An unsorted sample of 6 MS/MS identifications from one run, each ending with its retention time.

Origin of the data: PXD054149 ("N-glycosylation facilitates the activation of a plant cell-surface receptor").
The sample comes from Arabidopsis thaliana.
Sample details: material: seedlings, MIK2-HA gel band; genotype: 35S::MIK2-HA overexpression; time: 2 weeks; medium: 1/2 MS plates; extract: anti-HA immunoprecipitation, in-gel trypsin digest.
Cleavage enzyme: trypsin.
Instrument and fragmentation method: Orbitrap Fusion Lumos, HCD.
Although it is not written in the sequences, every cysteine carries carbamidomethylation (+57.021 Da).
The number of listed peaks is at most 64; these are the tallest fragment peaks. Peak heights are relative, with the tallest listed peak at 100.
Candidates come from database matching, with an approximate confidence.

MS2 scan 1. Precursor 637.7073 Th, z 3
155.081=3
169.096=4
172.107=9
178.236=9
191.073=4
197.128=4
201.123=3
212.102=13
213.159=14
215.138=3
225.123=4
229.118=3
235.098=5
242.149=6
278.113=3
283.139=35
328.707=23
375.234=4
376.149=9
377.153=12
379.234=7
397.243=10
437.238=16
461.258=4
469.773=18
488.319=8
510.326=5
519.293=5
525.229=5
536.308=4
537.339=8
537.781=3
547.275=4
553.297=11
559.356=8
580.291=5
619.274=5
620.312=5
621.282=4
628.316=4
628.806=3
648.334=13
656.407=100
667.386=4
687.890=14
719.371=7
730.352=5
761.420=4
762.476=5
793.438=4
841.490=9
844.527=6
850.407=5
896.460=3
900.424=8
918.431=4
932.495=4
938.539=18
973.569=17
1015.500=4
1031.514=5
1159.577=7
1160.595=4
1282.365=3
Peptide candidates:
  VLLPNPPIEPGQPAISIR [0.99]
Peak assignments:
int. PG: 155.081
int. PA: 169.096
int. IS: 201.123
int. PN: 212.102
b2: 213.159
int. PGQ: 283.139
y6(2+): 328.707
y3: 375.234
int. PPIE: 437.238
y9-17(2+): 461.258
y9(2+): 469.773
y4: 488.319
int. PNPPI: 519.293
b5: 537.339
y5: 559.356
int. PNPPIE: 648.334
y6: 656.407
y13(2+): 687.890
y15(2+): 793.438
y8: 841.490
b8: 844.527
y9: 938.539
b9: 973.569
RT: 56.0 min

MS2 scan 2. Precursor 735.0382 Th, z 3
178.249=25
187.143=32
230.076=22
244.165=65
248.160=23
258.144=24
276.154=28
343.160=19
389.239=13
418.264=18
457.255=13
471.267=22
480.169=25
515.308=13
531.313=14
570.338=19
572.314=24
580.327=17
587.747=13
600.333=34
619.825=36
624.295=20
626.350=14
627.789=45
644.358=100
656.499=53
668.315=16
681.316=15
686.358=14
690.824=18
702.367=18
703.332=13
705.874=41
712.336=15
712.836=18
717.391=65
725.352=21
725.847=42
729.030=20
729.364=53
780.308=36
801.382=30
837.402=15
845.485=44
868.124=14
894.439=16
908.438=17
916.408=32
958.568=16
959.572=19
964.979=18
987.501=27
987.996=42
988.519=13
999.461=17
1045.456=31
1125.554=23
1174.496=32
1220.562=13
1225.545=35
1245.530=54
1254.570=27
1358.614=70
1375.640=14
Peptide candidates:
  RTQSVNDDEEALKWAAIEK [0.99]
Peak assignments:
int. ND: 230.076
y2-18: 258.144
y2: 276.154
y3: 389.239
int. KWAA: 457.255
y9(2+): 515.308
y5: 531.313
b5: 572.314
b10(2+): 587.747
b6: 686.358
y6: 717.391
precursor-18(3+): 729.030
precursor-17(3+): 729.364
b7: 801.382
y7: 845.485
b8: 916.408
y8: 958.568
b9: 1045.456
b10: 1174.496
b11: 1245.530
b12: 1358.614
RT: 35.6 min

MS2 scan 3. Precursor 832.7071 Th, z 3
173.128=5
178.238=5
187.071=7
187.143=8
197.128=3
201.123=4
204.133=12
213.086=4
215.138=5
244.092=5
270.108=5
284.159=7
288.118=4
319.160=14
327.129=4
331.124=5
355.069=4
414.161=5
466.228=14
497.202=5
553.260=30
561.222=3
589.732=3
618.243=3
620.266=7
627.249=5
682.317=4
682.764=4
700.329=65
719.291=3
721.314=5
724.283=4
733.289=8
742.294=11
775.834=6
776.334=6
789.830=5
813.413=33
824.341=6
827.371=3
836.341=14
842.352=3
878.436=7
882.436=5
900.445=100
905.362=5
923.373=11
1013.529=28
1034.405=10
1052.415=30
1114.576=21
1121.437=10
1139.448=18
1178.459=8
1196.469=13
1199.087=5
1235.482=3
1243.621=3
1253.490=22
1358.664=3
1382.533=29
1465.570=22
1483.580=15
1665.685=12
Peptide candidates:
  (-17.03)-QIEEHTDSESGGETLSIFSFDGK [0.99]
Peak assignments:
int. LS-28: 173.128
int. GE: 187.071
int. TL-28: 187.143
a2: 197.128
int. LS: 201.123
y2: 204.133
int. TL: 215.138
int. GGE: 244.092
int. GET-18: 270.108
int. GET: 288.118
y3: 319.160
int. ESGG: 331.124
y4: 466.228
int. EEHT: 497.202
y5: 553.260
b10-18(2+): 561.222
b11-18(2+): 589.732
b12-18(2+): 618.243
b5: 620.266
b12(2+): 627.249
y6-18: 682.317
b13-18(2+): 682.764
y6: 700.329
b6: 721.314
b14-18(2+): 733.289
b14(2+): 742.294
b15-18(2+): 789.830
y7: 813.413
b7: 836.341
b16(2+): 842.352
y8-18: 882.436
y8: 900.445
b8-18: 905.362
b8: 923.373
y9: 1013.529
b9-18: 1034.405
b9: 1052.415
y10: 1114.576
b10-18: 1121.437
b10: 1139.448
b11-18: 1178.459
b11: 1196.469
b12-18: 1235.482
y11: 1243.621
b12: 1253.490
b13: 1382.533
b14-18: 1465.570
b14: 1483.580
b16-18: 1665.685
RT: 59.0 min

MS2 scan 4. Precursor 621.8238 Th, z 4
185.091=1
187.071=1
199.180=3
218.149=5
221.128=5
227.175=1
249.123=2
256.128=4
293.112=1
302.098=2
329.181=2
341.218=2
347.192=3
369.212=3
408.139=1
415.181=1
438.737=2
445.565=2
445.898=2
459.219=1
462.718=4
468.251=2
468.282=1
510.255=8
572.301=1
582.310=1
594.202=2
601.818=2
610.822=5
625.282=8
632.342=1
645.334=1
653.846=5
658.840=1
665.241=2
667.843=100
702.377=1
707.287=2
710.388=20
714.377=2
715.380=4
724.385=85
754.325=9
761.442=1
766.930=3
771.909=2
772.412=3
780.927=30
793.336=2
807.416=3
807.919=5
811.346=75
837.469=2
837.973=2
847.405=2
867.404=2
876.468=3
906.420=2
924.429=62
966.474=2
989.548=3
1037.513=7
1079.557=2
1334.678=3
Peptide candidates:
  SPAIVHRDISSGNILLGEDYEAK [0.99]
Peak assignments:
b2: 185.091
int. GE: 187.071
int. IL-28: 199.180
y2: 218.149
int. IL: 227.175
b3: 256.128
int. YE: 293.112
int. GED: 302.098
y3-18: 329.181
a4: 341.218
y3: 347.192
b4: 369.212
int. EDY: 408.139
int. LGED: 415.181
b8(2+): 438.737
b13(3+): 445.565
b13(3+) isotope: 445.898
y8(2+): 462.718
b5: 468.282
y4: 510.255
b11(2+): 582.310
b12-18(2+): 601.818
b12(2+): 610.822
y5: 625.282
b13-18(2+): 658.840
b13(2+): 667.843
b14-18(2+): 715.380
b14(2+): 724.385
y6: 754.325
b7: 761.442
b15-17(2+): 772.412
b15(2+): 780.927
y7-18: 793.336
y7: 811.346
b16(2+): 837.469
b16(2+) isotope: 837.973
b8: 876.468
y8-18: 906.420
y8: 924.429
b9: 989.548
y9: 1037.513
b13: 1334.678
RT: 40.3 min

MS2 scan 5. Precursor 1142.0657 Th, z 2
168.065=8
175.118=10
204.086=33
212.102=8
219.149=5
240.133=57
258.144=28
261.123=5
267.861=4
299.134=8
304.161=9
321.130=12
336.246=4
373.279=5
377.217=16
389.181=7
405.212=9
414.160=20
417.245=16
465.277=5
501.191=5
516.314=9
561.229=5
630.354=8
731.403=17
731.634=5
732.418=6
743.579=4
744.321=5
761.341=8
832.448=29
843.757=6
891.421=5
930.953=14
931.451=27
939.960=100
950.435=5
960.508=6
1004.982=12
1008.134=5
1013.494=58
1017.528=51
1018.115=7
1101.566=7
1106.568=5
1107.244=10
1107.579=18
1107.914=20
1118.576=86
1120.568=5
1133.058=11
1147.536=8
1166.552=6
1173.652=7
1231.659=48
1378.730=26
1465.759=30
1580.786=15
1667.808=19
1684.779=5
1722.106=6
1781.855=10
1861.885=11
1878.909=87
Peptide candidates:
  ASVFPNSDSFLTGQTTNVLER [0.99]
Peak assignments:
y1: 175.118
int. PN: 212.102
b3-18: 240.133
b3: 258.144
int. PNS: 299.134
y2: 304.161
a4: 377.217
b4: 405.212
int. PNSD: 414.160
y3: 417.245
int. PNSDS: 501.191
y4: 516.314
y5: 630.354
y6: 731.403
y7: 832.448
y17-18(2+): 930.953
y17-17(2+): 931.451
y17(2+): 939.960
y8: 960.508
y18-17(2+): 1004.982
y18(2+): 1013.494
y9: 1017.528
y10: 1118.576
precursor-18(2+): 1133.058
b11-18: 1147.536
y11: 1231.659
y12: 1378.730
y13: 1465.759
y14: 1580.786
y15: 1667.808
y16: 1781.855
y17-17: 1861.885
y17: 1878.909
RT: 56.5 min

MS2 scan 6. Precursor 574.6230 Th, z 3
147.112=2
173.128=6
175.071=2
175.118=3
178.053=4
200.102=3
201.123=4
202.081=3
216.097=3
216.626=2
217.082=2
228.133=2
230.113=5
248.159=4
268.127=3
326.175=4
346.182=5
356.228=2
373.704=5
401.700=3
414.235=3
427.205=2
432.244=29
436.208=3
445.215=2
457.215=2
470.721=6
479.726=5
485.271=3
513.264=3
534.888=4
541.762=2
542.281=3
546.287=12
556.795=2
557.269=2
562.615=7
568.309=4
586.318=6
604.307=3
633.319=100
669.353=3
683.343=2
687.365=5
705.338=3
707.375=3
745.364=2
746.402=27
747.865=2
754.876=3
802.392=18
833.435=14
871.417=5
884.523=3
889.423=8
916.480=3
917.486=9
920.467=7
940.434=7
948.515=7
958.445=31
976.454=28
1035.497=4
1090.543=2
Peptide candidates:
  KLNETTDSSISNPSTK [0.99]
Peak assignments:
y1: 147.112
int. SI-28: 173.128
int. SS: 175.071
int. SI: 201.123
int. SN: 202.081
y4(2+): 216.626
int. TD: 217.082
int. LN: 228.133
y2: 248.159
b3: 356.228
y7(2+): 373.704
b7(2+): 401.700
y4-18: 414.235
y4: 432.244
b8-18(2+): 436.208
b8(2+): 445.215
b9-18(2+): 479.726
b4: 485.271
y5: 546.287
b5-18: 568.309
b5: 586.318
y6: 633.319
b6-18: 669.353
b6: 687.365
y7: 746.402
b7: 802.392
y8: 833.435
b8-18: 871.417
b8: 889.423
y9: 920.467
b9-18: 958.445
b9: 976.454
y10: 1035.497
RT: 22.0 min